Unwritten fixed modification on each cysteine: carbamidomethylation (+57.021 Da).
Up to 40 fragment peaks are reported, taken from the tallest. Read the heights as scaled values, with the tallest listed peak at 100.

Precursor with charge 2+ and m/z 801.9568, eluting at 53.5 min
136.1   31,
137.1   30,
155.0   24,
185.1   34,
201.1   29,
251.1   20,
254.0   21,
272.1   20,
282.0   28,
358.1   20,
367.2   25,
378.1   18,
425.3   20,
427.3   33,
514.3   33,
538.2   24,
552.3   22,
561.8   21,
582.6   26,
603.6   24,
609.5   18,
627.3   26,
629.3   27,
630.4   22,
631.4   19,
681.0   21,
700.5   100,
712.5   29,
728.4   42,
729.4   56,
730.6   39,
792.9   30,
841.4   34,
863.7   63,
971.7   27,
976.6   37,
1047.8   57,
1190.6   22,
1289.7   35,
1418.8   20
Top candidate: EALGGQALYPHVLVK[Label:13C(6)15N(2)], near certain, 99%
Theoretical neutral mass: 1601.9021 Da | Error: -1.9 ppm | Explained intensity: 47% | Cleavages seen: 10 of 14 | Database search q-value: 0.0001 | Source protein: Heterogeneous nuclear ribonucleoprotein U-like protein 1 (HNRNPUL1, Q9BUJ2) | Precursor neutral mass: 1601.899 Da | Order not shown by the fragments: E1-A2, G4-Q6, H11-V12
Peak labels: y(6) (700.5), y(7) (863.7), y(9) (1047.8), y(8) (976.6), y(12) (1289.7), immonium Y (136.1), precursor-18^2 (792.9), b(2) (201.1), a(8) (712.5), b(7) (627.3), y(3) (367.2), y(5) (603.6), y(1) (155.0), b(6)-18 (538.2), y(2) (254.0), b(7)-18 (609.5)

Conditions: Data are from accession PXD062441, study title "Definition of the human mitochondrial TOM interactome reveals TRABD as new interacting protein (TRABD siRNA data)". The sample was prepared from Homo sapiens. The sample: strain: HEK293 Flp-In T-REx; material: whole cell lysate; medium: SILAC DMEM high glucose with 10% dialyzed FBS; time: 72 h after siRNA transfection; silac mix: TRABD siRNA versus non-targeting siRNA. The protease here was trypsin. The instrument was Orbitrap Ascend, and the fragmentation method was HCD. Fragments were measured at unit resolution, so match them within 0.5 m/z.